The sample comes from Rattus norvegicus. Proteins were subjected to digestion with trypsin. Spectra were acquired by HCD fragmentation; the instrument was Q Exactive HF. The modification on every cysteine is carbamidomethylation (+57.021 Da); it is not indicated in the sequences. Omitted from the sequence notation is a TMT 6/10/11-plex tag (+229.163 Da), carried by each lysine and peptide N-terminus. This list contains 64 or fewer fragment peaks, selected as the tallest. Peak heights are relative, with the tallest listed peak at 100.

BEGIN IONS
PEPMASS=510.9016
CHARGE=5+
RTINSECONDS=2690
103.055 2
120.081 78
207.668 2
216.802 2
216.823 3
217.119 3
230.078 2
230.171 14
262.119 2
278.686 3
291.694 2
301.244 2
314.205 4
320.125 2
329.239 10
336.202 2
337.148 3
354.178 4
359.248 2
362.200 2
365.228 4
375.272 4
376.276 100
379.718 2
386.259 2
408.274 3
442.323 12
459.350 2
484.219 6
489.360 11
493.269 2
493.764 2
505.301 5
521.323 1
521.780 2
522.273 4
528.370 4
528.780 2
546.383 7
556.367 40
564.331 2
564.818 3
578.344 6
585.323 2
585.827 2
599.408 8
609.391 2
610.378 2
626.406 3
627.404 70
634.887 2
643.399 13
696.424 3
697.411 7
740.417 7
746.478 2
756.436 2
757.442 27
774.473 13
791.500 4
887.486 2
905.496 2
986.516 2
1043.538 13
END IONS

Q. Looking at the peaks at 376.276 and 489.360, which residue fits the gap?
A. The observed gap, 113.084, agrees with the residue mass of leucine or isoleucine (L/I), 113.084.

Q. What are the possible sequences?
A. DLKPENILLDEEGHIK - 0.98

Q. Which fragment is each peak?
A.
- 376.276: y(1)
- 489.360: y(2)
- 528.780: y(7)++
- 585.323: y(8)++
- 408.274: b(3)++
- 521.323: b(5)++
- 578.344: b(6)++
- 634.887: b(7)++
- 359.248: y(1)-NH3
- 609.391: y(3)-NH3
- 230.171: intact tag
- 585.827: y(8)++ isotope